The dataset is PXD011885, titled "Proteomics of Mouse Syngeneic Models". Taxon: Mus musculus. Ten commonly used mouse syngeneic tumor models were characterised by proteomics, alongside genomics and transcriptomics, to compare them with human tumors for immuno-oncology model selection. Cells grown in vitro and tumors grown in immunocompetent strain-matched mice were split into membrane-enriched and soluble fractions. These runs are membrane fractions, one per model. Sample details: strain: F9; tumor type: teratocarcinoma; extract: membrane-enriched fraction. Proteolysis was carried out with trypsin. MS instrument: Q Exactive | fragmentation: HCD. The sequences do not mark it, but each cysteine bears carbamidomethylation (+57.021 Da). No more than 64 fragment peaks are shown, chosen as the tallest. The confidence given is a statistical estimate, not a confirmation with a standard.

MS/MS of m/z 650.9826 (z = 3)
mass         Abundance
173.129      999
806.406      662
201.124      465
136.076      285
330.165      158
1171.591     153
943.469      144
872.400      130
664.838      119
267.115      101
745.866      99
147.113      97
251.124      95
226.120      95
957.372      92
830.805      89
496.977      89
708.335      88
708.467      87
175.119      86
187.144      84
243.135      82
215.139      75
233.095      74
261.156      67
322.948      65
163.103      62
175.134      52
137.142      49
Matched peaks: 147.113: y(1), 261.156: y(2), 806.406: y(7), 943.469: y(8), 1171.591: y(10), 745.866: y(13)++, 201.124: b(2), 330.165: b(3), 173.129: a(2), 215.139: internal-LE-CO, 243.135: internal-LE, 136.076: imm. Y
Hits: {"SLEMYGVDLHPVYGENK": "very strong"}
PTMs: none; Chemical formula: C87H131N21O28S; Precursor mass error: +3.4 ppm; Explained intensity: 69%; Protein match: Band 4.1-like protein 4A (Epb41l4a, P52963); Observed mass: 1949.926 Da; Stretches of unproven order: S1-L2, Y5-V7, D8-L9, P11-E15